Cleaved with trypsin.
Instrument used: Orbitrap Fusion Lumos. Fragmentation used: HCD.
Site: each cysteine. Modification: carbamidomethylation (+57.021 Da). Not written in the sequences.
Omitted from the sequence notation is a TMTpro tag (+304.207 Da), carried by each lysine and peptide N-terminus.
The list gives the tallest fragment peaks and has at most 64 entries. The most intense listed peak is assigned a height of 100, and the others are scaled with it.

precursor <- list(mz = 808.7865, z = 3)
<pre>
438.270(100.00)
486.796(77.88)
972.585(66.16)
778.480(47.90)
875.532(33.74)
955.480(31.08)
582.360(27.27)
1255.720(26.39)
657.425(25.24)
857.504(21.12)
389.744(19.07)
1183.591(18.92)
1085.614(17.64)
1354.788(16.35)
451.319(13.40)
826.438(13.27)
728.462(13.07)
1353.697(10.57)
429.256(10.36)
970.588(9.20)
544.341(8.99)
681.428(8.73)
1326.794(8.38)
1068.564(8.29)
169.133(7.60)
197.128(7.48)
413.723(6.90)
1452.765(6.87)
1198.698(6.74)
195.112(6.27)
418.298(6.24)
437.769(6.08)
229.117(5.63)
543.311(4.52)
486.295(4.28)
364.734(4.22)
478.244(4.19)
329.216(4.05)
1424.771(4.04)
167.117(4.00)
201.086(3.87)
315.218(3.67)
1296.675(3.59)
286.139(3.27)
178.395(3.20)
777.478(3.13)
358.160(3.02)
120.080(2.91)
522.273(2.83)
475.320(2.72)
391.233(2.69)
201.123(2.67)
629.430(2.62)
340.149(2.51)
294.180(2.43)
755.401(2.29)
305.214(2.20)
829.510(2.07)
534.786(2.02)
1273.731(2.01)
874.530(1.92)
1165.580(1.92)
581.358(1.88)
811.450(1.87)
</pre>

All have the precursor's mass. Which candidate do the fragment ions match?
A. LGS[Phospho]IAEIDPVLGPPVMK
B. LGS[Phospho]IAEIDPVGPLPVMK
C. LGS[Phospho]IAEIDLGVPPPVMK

Candidate C.

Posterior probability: 0.99
Peak assignments: y_5++ (438.270); y_6++ (486.796); y_6+ (972.585); y_4+ (778.480); y_5+ (875.532); b_6+ (955.480); y_2+ (582.360); b_10-H3PO4+ (1255.720); b_4-H3PO4+ (657.425); b_6-H3PO4+ (857.504); y_4++ (389.744); b_8+ (1183.591); b_8-H3PO4+ (1085.614); b_11-H3PO4+ (1354.788); y_1+ (451.319); b_5+ (826.438); b_5-H3PO4+ (728.462); b_10+ (1353.697); b_7-H3PO4+ (970.588); b_3-H3PO4+ (544.341); y_3+ (681.428); b_7+ (1068.564); internal VP-CO (169.133); internal VP (197.128); b_11+ (1452.765); b_9-H3PO4+ (1198.698); internal PP (195.112); b_1+ (418.298); internal ID (229.117); a_11+ (1424.771); internal PP-CO (167.117); internal AE (201.086); b_9+ (1296.675); internal DLG (286.139); internal EID (358.160); internal PPPVM (522.273); b_2+ (475.320); internal VPPP (391.233); internal ID-CO (201.123); internal EID-H2O (340.149); internal VPP (294.180); b_4+ (755.401); whole tag (305.214); b_8-H2O+ (1165.580)